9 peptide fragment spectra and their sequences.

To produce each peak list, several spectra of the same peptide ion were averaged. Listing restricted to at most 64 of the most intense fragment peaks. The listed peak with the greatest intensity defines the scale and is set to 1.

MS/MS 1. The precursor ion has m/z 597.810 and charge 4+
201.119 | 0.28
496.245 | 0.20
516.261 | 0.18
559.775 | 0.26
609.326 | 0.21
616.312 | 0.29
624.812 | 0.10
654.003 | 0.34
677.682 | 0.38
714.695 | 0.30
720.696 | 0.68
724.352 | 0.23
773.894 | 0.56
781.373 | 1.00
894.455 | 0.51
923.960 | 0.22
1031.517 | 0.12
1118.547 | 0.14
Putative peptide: DIEALGDKPAFISHIGDISYAR
ID confidence: 0.99
Molecular formula: C107H166N28O34 | Calculated mass: 2387.2121 Da
Identified fragments:
201.119: a2
496.245: y4
516.261: y9^2
559.775: y10^2
609.326: y5
616.312: y11^2
654.003: y18^3
677.682: y19^3
720.696: y20^3
724.352: y6
773.894: y14^2
781.373: y7
894.455: y8
923.960: y17^2
1031.517: y9
1118.547: y10

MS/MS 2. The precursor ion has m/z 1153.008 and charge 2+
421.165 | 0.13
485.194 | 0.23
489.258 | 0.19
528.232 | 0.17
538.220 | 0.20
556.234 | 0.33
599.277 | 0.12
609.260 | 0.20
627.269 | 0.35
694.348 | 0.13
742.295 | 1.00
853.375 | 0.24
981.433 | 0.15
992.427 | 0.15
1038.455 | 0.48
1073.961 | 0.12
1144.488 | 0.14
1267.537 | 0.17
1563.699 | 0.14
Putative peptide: ASYYAADPEDAIGGAC(cam)GFGDLGK
ID confidence: 0.90
Molecular formula: C100H145N25O36S | Calculated mass: 2304.0005 Da
Identified fragments:
421.165: int(YAAD)
485.194: b4
489.258: y5
528.232: a5
538.220: b5-H2O
556.234: b5
599.277: a6
609.260: b6-H2O
627.269: b6
742.295: b7
853.375: y8
981.433: y10
992.427: y20^2
1038.455: y11
1073.961: y21^2
1144.488: p-NH3^2
1267.537: b12
1563.699: y16

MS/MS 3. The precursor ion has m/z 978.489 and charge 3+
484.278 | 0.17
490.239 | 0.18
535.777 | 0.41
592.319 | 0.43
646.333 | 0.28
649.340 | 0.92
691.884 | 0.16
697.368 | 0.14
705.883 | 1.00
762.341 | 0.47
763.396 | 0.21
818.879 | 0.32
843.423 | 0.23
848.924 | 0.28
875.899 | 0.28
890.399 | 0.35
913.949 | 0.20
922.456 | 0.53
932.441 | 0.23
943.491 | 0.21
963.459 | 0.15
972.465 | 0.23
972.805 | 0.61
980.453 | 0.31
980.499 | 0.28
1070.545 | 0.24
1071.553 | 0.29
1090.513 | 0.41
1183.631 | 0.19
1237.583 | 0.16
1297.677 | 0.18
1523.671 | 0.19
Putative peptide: AVANKPDFVQLNIN(deam)GNFISDEGVDEVK
ID confidence: 0.85
Molecular formula: C129H201N33O45 | Calculated mass: 2932.4454 Da
Identified fragments:
484.278: b5
490.239: y4
535.777: b10^2
592.319: b11^2
646.333: y6
649.340: b12^2
697.368: b13-NH3^2
705.883: b13^2
762.341: y14^2
763.396: b14^2
818.879: y15^2
843.423: b8
848.924: b16^2
875.899: y16^2
890.399: y8
913.949: b17-NH3^2
922.456: b17^2
932.441: y17^2
972.465: p-H2O^3
972.805: p-NH3^3
1070.545: b10
1071.553: b10 13C
1090.513: y10
1183.631: b11
1237.583: y11
1297.677: b12
1523.671: y14

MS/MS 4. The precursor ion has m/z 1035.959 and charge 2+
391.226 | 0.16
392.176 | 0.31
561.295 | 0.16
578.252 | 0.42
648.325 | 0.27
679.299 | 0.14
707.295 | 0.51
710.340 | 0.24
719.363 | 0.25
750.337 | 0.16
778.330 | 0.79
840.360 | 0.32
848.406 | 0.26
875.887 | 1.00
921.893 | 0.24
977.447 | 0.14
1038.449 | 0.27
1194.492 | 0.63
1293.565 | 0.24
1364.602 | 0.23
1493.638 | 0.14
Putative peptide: DLYWEAVC(cam)GEEASDWLK
ID confidence: 0.99
Molecular formula: C93H131N21O31S | Calculated mass: 2069.9041 Da
Identified fragments:
392.176: b3
561.295: y4
578.252: b4
648.325: y5
679.299: a5
707.295: b5
719.363: y6
750.337: a6
778.330: b6
840.360: y14^2
848.406: y7
921.893: y15^2
977.447: y8
1194.492: y10
1293.565: y11
1364.602: y12
1493.638: y13

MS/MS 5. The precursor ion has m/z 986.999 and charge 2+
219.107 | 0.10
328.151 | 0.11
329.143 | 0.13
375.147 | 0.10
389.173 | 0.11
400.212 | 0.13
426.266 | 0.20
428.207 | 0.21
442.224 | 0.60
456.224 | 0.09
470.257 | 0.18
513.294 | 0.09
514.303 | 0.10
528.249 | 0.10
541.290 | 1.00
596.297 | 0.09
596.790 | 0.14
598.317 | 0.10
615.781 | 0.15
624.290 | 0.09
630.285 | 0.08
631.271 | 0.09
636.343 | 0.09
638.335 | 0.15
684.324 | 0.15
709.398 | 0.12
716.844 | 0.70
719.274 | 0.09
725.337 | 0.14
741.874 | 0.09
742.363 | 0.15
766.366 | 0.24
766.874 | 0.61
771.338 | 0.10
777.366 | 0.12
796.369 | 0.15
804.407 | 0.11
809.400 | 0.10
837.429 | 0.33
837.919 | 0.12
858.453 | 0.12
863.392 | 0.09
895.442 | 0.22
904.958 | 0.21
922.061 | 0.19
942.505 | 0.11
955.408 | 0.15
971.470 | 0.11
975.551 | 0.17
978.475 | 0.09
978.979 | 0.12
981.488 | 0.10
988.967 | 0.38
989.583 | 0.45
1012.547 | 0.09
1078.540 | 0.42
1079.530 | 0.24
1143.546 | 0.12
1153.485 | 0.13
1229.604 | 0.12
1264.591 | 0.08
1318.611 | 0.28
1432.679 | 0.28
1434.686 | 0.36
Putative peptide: ALDAAVPAGEPPAALHDAMR
ID confidence: 0.90
Molecular formula: C85H137N25O27S | Calculated mass: 1971.9836 Da
Identified fragments:
442.224: b5
513.294: a6
541.290: b6
624.290: y12-NH3^2
638.335: b7
709.398: b8
716.844: y14^2
725.337: y6-NH3
742.363: y6
766.366: y15^2
796.369: y7-NH3
837.429: y17^2
837.919: y17^2 13C
895.442: b10
942.505: y19-H2O^2
978.475: p-NH3^2
978.979: p-NH3^2 13C
981.488: y9
1078.540: y10
1079.530: y10 13C
1264.591: y12
1318.611: y13-NH3
1432.679: y14

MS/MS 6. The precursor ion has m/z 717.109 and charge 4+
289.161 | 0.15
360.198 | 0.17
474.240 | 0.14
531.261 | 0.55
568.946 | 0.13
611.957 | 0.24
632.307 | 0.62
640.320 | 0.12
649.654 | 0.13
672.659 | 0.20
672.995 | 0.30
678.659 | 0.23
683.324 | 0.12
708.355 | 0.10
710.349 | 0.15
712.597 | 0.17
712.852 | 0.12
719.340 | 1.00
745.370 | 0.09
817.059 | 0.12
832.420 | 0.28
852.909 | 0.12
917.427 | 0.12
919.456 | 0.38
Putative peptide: AFVVHELEDDLGKGGHELSLSTGNAGGR
ID confidence: 0.90
Molecular formula: C122H193N37O43 | Calculated mass: 2864.4053 Da
Identified fragments:
289.161: y3
360.198: y4
474.240: y5
531.261: y6
568.946: b16^3
611.957: b17^3
632.307: y7
649.654: b18^3
678.659: b19^3
712.597: p-H2O^4
712.852: p-NH3^4
719.340: y8
745.370: b21^3
817.059: y24^3
832.420: y9
852.909: b16^2
917.427: b17^2
919.456: y10

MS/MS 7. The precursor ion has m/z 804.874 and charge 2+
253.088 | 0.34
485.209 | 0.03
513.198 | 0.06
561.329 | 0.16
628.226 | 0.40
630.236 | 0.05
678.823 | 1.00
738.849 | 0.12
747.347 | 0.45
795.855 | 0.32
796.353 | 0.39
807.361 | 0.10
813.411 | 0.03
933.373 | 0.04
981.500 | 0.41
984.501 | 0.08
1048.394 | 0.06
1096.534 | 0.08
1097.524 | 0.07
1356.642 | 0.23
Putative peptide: DHPYDPAHDSVLSR
ID confidence: 0.99
Molecular formula: C69H101N21O24 | Calculated mass: 1607.7328 Da
Identified fragments:
253.088: b2
485.209: a4
513.198: b4
561.329: y5
628.226: b5
678.823: y12^2
738.849: y13-NH3^2
747.347: y13^2
795.855: p-H2O^2
796.353: p-NH3^2
813.411: y7
933.373: b8
981.500: y9
1048.394: b9
1096.534: y10
1097.524: y10 13C
1356.642: y12

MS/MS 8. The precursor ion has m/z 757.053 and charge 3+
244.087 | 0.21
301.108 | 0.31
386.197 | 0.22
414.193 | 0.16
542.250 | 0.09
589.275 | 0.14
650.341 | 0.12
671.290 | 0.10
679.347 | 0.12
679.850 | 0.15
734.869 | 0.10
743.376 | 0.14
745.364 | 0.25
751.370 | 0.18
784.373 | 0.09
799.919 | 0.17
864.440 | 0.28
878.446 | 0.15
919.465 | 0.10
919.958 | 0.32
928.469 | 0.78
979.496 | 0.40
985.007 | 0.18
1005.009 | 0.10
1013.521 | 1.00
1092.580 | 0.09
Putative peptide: DQGIQEIQHQITEVNEIFK
ID confidence: 0.99
Molecular formula: C99H157N27O34 | Calculated mass: 2268.1386 Da
Identified fragments:
244.087: b2
301.108: b3
386.197: a4
414.193: b4
542.250: b5
589.275: b10^2
650.341: y5
671.290: b6
679.347: y11^2
679.850: y11^2 13C
734.869: y12-NH3^2
743.376: y12^2
751.370: p-NH3^3
784.373: b7
799.919: y13^2
864.440: y14^2
878.446: y7
919.465: y15-H2O^2
919.958: y15-NH3^2
928.469: y15^2
979.496: y8
985.007: y16^2
1005.009: y17-NH3^2
1013.521: y17^2
1092.580: y9

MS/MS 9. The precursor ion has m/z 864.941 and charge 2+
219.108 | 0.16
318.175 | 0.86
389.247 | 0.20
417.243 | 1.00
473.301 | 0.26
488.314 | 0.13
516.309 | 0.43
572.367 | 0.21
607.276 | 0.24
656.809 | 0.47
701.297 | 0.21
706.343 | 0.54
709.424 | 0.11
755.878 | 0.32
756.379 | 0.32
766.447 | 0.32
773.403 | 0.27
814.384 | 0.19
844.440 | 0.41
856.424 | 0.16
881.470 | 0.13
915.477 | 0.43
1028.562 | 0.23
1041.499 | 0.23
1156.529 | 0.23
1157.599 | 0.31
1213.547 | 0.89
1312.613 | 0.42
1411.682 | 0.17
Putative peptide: AFVVVGDC(cam)DGHVGLGVK
ID confidence: 0.99
Molecular formula: C76H121N21O23S | Calculated mass: 1727.8665 Da
Identified fragments:
219.108: b2
318.175: b3
389.247: a4
417.243: b4
473.301: y5
488.314: a5
516.309: b5
572.367: y6
607.276: y12^2
656.809: y13^2
706.343: y14^2
709.424: y7
755.878: y15^2
756.379: y15^2 13C
766.447: y8
881.470: y9
1041.499: y10
1156.529: y11
1213.547: y12
1312.613: y13
1411.682: y14

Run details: The specimen is from Zea mays. Fragmentation mode: CID.